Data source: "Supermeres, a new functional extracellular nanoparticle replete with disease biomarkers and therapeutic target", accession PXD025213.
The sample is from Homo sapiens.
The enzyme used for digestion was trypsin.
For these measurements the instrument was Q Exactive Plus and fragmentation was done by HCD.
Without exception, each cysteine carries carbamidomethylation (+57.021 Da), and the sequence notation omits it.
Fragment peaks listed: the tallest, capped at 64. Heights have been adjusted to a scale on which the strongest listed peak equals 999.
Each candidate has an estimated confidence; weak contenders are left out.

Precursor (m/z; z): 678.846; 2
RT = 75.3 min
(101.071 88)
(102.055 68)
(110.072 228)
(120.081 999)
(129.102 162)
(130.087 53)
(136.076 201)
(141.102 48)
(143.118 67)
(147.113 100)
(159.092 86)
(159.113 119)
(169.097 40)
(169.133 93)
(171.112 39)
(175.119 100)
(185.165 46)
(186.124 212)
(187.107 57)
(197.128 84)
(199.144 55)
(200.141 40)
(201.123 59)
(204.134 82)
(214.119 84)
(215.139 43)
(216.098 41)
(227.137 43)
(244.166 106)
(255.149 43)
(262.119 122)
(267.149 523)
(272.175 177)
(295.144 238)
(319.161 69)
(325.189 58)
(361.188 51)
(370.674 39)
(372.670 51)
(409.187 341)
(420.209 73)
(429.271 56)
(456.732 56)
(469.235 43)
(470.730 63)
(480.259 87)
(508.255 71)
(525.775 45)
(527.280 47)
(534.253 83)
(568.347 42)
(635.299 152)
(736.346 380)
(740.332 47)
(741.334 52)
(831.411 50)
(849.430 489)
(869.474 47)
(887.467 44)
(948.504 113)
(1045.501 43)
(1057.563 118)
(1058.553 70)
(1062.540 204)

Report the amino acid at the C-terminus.
K = lysine.

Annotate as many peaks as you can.
147.113 [y1] | 204.134 [y2] | 319.161 [y3] | 420.209 [y4] | 534.253 [y5] | 635.299 [y6] | 736.346 [y7] | 849.430 [y8] | 948.504 [y9] | 1062.540 [y10] | 295.144 [b2] | 409.187 [b3] | 508.255 [b4] | 129.102 [y1-18] | 130.087 [y1-17] | 186.124 [y2-18] | 187.107 [y2-17] | 267.149 [a2] | 480.259 [a4] | 197.128 [LT-18 internal] | 214.119 [NV internal] | 215.139 [LT internal] | 216.098 [TN internal] | 262.119 [FN internal] | 361.188 [FNV internal] | 120.081 [immonium F]

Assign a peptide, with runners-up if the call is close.
FFNVLTTNTDGK
Estimated probability: 99%